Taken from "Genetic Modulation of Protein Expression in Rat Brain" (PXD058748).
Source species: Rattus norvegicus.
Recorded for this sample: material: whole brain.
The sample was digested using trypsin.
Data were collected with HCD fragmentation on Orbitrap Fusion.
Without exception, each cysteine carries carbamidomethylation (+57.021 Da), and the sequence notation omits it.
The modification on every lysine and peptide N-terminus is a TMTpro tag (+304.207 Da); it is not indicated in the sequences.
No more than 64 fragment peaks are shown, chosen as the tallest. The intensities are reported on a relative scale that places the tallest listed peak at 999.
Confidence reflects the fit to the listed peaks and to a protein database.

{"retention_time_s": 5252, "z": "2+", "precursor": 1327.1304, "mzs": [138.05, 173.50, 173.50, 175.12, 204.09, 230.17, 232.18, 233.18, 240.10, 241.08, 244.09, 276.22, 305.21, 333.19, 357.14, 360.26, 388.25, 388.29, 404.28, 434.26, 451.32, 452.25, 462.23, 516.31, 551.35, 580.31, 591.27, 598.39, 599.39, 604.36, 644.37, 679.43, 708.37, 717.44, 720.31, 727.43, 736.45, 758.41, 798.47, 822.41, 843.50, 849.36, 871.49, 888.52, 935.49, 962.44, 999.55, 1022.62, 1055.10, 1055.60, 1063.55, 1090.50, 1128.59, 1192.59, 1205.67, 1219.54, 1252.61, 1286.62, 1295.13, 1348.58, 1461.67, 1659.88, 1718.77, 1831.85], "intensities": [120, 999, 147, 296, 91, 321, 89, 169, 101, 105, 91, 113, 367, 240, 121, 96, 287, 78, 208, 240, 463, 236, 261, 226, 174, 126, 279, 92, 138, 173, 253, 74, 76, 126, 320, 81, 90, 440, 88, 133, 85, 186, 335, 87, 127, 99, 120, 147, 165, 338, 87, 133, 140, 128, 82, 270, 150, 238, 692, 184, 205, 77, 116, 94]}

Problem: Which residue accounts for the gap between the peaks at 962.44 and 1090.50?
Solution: They sit 128.06 apart, and that matches glutamine (Q) (residue mass 128.06).

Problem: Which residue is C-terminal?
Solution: Arginine (R)

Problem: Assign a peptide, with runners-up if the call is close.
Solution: M[+15.9949]QQNIQELEEQLEEEESAR (very strong, 99%)

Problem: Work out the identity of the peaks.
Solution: y1 (175.12); y3 (333.19); y4 (462.23); y5 (591.27); y6 (720.31); y7 (849.36); y8 (962.44); y9 (1090.50); y10 (1219.54); y11 (1348.58); y12 (1461.67); y14 (1718.77); y15 (1831.85); b1 (452.25); b2 (580.31); b3 (708.37); b4 (822.41); b5 (935.49); b6 (1063.55); b7 (1192.59); b2-CH4SO (516.31); b3-CH4SO (644.37); b4-CH4SO (758.41); b5-CH4SO (871.49); b6-CH4SO (999.55); b7-CH4SO (1128.59); precursor-CH4SO++ (1295.13); cleaved tag (305.21)